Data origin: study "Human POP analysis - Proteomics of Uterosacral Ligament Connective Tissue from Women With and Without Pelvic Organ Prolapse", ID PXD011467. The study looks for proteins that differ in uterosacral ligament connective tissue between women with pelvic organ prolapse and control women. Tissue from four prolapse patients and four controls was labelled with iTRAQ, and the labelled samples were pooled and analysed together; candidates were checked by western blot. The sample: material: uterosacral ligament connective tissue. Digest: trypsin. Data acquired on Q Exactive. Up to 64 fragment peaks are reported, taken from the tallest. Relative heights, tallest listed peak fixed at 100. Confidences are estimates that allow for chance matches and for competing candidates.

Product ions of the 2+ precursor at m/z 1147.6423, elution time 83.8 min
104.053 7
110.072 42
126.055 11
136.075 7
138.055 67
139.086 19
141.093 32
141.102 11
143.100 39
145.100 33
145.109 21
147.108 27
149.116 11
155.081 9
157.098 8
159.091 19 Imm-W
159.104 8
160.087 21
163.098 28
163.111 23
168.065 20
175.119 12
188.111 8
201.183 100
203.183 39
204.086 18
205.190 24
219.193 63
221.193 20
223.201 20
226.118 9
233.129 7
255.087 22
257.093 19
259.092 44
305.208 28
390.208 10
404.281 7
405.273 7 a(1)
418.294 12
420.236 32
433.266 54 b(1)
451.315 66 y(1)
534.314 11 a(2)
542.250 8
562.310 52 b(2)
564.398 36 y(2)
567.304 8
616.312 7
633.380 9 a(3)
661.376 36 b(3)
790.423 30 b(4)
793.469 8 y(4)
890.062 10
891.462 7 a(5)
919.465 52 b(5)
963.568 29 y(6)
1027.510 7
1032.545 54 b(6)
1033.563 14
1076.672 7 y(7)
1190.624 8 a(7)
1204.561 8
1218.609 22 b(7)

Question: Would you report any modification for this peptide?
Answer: Yes. Modification list: an iTRAQ 8-plex tag on the N-terminus and an iTRAQ 8-plex tag on K14.

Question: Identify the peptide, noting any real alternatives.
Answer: [iTRAQ8plex]-QEVEELWIGLNDLK[iTRAQ8plex] [near certain, 99%]

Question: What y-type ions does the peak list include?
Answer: y1, y2, y4, y6 and y7.

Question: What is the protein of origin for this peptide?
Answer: C-type mannose receptor 2 (MRC2, Q9UBG0), residues 435 to 448.

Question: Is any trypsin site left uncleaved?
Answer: The peptide contains none.

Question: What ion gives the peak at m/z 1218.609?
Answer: The ion at m/z 1218.609 is b(7), corresponding to the first 7 residues (QEVEELW), charge 1+.